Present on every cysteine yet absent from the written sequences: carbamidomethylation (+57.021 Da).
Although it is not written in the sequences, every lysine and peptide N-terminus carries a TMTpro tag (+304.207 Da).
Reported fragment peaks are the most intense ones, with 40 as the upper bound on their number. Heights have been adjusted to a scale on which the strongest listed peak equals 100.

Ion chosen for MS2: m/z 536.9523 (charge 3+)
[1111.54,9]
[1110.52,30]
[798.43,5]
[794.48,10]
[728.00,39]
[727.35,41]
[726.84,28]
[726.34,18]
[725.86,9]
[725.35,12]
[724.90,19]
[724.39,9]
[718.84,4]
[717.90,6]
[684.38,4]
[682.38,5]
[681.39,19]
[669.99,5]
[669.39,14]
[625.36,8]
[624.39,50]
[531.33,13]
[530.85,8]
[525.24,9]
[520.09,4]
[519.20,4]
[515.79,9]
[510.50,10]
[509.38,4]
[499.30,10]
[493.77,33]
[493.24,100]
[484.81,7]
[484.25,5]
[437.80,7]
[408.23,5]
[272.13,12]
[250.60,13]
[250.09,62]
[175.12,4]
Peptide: GFDGLNSDARPR
Est. probability: 99%
Other possibilities: none in contention
PTMs: only the fixed ones
Molecular formula: C62[13C]7H110N20[15N]2O22
Calculated mass: 1607.8341 Da
Precursor error: +0.6 ppm
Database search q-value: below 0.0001
Precursor neutral mass: 1607.835 Da
Ion assignments: {"y1": 175.12, "y2": 272.13, "y4": 499.30, "y4++": 250.09, "y7++": 408.23, "y9++": 493.24, "b2": 509.38, "b4": 681.39, "b5": 794.48, "b8": 1110.52, "b10++": 669.39, "b11++": 717.90, "y6-NH3": 684.38, "y7-NH3": 798.43, "y9-H2O++": 484.25, "b3 or y11++": 624.39, "parent-H2O+++": 531.33, "b4 M+1": 682.38, "b8 M+1": 1111.54}

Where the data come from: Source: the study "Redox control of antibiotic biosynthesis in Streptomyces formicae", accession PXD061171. Sampled organism(s): Streptomyces formicae. Recorded for this sample: material: whole-cell biomass; medium: SFM agar; time: 5 days growth. The protease here was trypsin. Fragmentation by CID; spectra measured on Orbitrap Eclipse. The fragment scans are low resolution (about ±0.5 m/z).